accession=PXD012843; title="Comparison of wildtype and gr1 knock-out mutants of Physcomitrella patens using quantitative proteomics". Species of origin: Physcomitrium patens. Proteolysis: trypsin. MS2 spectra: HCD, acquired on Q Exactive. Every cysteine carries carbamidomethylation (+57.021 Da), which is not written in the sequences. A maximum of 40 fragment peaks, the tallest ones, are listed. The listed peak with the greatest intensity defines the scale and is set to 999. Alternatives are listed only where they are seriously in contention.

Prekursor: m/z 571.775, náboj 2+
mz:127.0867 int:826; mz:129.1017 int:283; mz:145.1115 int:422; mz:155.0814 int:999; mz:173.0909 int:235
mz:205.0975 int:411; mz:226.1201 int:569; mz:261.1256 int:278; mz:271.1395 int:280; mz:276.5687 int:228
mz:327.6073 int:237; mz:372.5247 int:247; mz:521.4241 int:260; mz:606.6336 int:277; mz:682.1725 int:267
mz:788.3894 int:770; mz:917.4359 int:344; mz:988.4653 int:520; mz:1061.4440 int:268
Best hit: GPAEADELNAR
Chance of being right: 0.90
Competing matches: nothing close
PTMs: none; Chemical formula: C46H75N15O19; Calculated mass: 1141.5364 Da; Intensity explained: 52%; Cleavages seen: 3 of 10; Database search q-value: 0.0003; Precursor neutral mass: 1141.535 Da
Peak labels:
127.09	a2
155.08	b2
226.12	b3
788.39	y7
917.44	y8
988.47	y9